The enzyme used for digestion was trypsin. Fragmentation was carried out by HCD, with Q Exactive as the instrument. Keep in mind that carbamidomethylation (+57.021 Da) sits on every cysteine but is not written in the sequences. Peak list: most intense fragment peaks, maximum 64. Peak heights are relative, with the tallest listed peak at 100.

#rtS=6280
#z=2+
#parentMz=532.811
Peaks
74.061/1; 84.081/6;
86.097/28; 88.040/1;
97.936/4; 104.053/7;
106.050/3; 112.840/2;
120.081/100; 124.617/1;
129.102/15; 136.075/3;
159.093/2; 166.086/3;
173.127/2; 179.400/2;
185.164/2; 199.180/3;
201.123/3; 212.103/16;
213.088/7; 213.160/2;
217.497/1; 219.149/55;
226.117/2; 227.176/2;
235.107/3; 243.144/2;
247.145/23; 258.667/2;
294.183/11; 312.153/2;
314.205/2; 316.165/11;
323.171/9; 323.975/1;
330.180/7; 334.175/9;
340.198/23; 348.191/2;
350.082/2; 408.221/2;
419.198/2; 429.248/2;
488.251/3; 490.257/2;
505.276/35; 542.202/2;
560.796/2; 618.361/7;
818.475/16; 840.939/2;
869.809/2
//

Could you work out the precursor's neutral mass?
Neutral mass = 2 × (m/z − 1.00728) = 1063.607 Da.

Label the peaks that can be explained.
immonium F = 120.081, a2 = 219.149, y4 = 505.276, immonium L/I = 86.097, internal-PNK = 340.198, b2 = 247.145, internal-PN = 212.103, y7 = 818.475, y2 = 294.183, b3-H2O = 316.165, b3 = 334.175, internal-FSL-H2O = 330.180, y5 = 618.361, immonium K-NH3 = 84.081, internal-SL = 201.123, y4-NH3 = 488.251, y1 = 166.086, internal-LL-CO = 199.180, internal-FS = 235.107, internal-FSL = 348.191, b4-H2O = 429.248, internal-NK = 243.144, internal-SL-CO = 173.127, internal-LL = 227.176, y3 = 408.221, internal-SLL = 314.205

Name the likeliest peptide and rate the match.
- VFSLLPNKF (very strong, 99%)

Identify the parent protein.
Beta-hexosaminidase (NEMVEDRAFT_v1g237718, A7RET7), residues 63 to 71.

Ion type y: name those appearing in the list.
y1, y2, y3, y4, y5 and y7.

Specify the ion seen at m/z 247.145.
The peak at m/z 247.145 is b2: the first 2 residues (VF), charge 1+.

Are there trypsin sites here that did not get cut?
The count is 1, after K8.